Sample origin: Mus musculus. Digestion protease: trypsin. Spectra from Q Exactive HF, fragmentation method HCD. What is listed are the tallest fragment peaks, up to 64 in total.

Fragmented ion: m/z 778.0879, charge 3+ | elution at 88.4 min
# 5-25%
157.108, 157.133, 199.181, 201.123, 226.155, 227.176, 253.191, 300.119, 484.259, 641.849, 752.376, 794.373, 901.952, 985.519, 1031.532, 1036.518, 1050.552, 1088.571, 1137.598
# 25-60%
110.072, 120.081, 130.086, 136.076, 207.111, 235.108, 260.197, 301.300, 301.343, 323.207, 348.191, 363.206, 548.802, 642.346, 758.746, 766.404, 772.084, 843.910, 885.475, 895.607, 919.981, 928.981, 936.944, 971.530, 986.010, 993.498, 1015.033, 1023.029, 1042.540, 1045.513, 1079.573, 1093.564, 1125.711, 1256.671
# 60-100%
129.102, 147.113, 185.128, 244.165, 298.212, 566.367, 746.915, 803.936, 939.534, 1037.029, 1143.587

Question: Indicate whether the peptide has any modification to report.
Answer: No, there is none to report.

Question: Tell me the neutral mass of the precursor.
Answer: Neutral mass: 2331.242 Da; formula: (m/z − 1.00728) × 3.

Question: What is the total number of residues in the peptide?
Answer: 20 amino acid residues.

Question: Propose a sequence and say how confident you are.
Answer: RPFERLPAEVSPINYSLCLK 99%

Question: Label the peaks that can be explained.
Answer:
imm(F)	120.08
y1-H2O	129.10
y1-NH3	130.09
imm(Y)	136.08
y1	147.11
y2	260.20
y3	363.21
b9++	548.80
b11++	641.85
b11++ 13C	642.35
b13++	746.92
precursor-H2O+++	772.08
b14++	803.94
b15++	885.48
b16-H2O++	919.98
b16++	928.98
b17++	985.52
y18-NH3++	1031.53
b18++	1037.03
y9	1050.55
b9-NH3	1079.57
y19++	1088.57
b19++	1093.56
y10	1137.60

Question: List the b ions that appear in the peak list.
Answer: b9, b11, b13, b14, b15, b16, b17, b18 and b19.